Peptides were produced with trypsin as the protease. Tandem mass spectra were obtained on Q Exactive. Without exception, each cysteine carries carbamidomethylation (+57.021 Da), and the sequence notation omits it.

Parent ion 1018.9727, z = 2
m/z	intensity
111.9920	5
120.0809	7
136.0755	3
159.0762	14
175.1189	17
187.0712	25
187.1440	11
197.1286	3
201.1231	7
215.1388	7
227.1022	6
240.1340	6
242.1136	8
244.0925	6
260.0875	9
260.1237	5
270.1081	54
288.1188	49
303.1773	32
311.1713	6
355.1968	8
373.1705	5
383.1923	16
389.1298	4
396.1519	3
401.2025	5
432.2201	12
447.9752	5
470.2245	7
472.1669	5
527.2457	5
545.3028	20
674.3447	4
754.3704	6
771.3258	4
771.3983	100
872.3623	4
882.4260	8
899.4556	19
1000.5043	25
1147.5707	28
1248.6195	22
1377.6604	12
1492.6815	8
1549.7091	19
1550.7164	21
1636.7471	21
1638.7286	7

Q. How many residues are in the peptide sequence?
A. Residue count: 18.

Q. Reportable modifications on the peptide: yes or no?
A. None.

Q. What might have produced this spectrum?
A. DATLSGDETFTQPELEQR - confident, 99%

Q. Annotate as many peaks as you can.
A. {"y1": 175.1189, "y2": 303.1773, "y3": 432.2201, "y4": 545.3028, "y5": 674.3447, "y6": 771.3983, "y7": 899.4556, "y8": 1000.5043, "y9": 1147.5707, "y10": 1248.6195, "y11": 1377.6604, "y12": 1492.6815, "y13": 1549.7091, "y14": 1636.7471, "b2": 187.0712, "b3": 288.1188, "b4": 401.2025, "y6-17": 754.3704, "y7-17": 882.4260, "b3-18": 270.1081, "b4-18": 383.1923, "b5-18": 470.2245, "b6-18": 527.2457, "b9-18": 872.3623, "a2": 159.0762, "a3": 260.1237, "internal-TL-28": 187.1440, "internal-TL-18": 197.1286, "internal-LS": 201.1231, "internal-TL": 215.1388, "internal-PE": 227.1022, "internal-SGD": 260.0875, "internal-LSGD": 373.1705, "internal-SGDE": 389.1298, "imm(F)": 120.0809, "y13 13C": 1550.7164}

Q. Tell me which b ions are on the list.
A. b2, b3 and b4.

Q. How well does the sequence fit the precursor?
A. Calculated m/z: 1018.9740; error: -1.3 ppm.

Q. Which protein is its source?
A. Transcriptional regulator, XRE family (Synpcc7942_1919, Q31LX0), residues 95 to 112.